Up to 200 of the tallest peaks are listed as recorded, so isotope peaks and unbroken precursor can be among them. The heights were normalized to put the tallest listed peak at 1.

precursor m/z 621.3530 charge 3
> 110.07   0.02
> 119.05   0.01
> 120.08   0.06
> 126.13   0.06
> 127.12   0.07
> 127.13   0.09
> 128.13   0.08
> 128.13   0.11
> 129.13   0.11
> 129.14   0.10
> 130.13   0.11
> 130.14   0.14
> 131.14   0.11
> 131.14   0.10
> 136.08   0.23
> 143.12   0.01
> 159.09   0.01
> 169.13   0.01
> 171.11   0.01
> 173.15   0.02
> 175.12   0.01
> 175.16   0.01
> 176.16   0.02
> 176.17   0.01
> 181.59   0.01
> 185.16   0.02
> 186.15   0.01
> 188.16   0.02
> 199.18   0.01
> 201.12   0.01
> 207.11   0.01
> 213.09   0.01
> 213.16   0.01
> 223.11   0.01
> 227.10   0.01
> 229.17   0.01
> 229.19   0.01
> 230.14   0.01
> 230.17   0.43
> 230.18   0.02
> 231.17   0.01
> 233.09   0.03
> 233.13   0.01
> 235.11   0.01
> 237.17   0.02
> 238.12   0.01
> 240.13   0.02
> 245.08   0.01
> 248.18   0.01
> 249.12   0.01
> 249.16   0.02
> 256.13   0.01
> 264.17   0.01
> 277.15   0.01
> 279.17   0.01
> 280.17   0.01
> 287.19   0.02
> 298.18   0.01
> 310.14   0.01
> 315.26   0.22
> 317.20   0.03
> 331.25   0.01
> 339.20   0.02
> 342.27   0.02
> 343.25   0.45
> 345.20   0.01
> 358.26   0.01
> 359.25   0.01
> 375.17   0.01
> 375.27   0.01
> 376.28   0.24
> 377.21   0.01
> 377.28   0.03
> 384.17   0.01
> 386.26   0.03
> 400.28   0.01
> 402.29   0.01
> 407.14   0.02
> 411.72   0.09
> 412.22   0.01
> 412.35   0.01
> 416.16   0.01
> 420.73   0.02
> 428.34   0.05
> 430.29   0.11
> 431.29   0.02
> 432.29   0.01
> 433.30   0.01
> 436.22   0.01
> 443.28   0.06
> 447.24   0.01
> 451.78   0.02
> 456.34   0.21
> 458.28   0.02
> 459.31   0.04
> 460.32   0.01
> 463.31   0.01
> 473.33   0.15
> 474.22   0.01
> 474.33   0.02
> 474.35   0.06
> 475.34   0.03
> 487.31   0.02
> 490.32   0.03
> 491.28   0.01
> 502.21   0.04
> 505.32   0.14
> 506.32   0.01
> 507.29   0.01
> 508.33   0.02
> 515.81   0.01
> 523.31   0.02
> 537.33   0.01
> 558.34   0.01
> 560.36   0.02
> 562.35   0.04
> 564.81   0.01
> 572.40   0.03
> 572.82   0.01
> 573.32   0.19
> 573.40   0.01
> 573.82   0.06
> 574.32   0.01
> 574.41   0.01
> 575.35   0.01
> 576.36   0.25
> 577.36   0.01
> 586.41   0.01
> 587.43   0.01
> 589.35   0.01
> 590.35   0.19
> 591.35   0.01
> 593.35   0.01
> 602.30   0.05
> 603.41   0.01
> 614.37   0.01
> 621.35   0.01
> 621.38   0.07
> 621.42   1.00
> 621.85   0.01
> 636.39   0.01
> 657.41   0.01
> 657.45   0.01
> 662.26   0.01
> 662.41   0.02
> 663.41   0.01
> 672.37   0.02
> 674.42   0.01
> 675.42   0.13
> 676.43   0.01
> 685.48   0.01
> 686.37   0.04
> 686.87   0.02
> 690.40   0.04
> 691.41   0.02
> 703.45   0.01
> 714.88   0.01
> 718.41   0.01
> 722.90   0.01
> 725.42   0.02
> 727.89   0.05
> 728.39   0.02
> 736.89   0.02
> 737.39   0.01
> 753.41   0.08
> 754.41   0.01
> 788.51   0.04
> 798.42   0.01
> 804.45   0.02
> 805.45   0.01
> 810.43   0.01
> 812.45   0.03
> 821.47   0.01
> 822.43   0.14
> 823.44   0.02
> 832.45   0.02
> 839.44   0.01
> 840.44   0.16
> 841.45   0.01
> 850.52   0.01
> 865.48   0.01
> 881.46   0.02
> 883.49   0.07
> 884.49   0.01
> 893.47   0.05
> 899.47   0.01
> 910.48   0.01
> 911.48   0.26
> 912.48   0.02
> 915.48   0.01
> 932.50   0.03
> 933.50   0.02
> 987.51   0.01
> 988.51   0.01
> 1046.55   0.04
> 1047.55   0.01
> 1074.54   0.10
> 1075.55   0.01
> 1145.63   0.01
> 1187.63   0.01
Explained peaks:
y1	376.28
y2	505.32
y3	576.36
y4	675.42
y5	788.51
b1	287.19
b2	386.26
b3	443.28
b4	590.35
b5	753.41
b6	840.44
b7	911.48
b8	1074.54
b9	1187.63
y1-NH3	359.25
y2-H2O	487.31
y3-H2O	558.34
y3-NH3++	280.17
y4-H2O	657.41
b6-H2O	822.43
b7-H2O	893.47
a2	358.26
a4	562.35
a5	725.42
a6	812.45
a7	883.49
a8	1046.55
parent+++	621.35
immonium F	120.08
immonium Y	136.08
tag ion	230.17
tag reporter	126.13
tag reporter	127.12
tag reporter	127.13
tag reporter	128.13
tag reporter	128.13
tag reporter	129.13
tag reporter	129.14
tag reporter	130.13
tag reporter	130.14
tag reporter	131.14
tag reporter	131.14
tag ion M+1	231.17
y1 M+1	377.28
y2 M+1	506.32
y3 M+1	577.36
b4 M+1	591.35
y4 M+1	676.43
b5 M+1	754.41
b6-H2O M+1	823.44
b6 M+1	841.45
a7 M+1	884.49
b7 M+1	912.48
a8 M+1	1047.55
b8 M+1	1075.55
Possible identities:
1) [+229.1629]-GVGFYSAYLVAEK[+229.1629] [0.99]
Modifications: a TMT 6/10/11-plex tag on the N-terminus and a TMT 6/10/11-plex tag on K13; Chemical formula: C83[13C]8H138N16[15N]2O23; Monoisotopic mass: 1861.0391 Da; Share of listed intensity explained: 48%; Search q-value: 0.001; Precursor neutral mass: 1861.037 Da; Termini: one end was not made by the enzyme; Residues the ladder does not order: none

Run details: Sample: Sus scrofa domesticus. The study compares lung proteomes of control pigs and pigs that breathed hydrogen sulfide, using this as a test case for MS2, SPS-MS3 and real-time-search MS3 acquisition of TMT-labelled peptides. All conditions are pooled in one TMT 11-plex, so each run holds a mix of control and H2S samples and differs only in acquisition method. Experimental condition: material: lung tissue; tmt mix: control and hydrogen sulfide inhalation lung samples; fraction: fraction 4. The proteins were cleaved with trypsin. The spectra come from Orbitrap Fusion Lumos, and fragmentation was by HCD.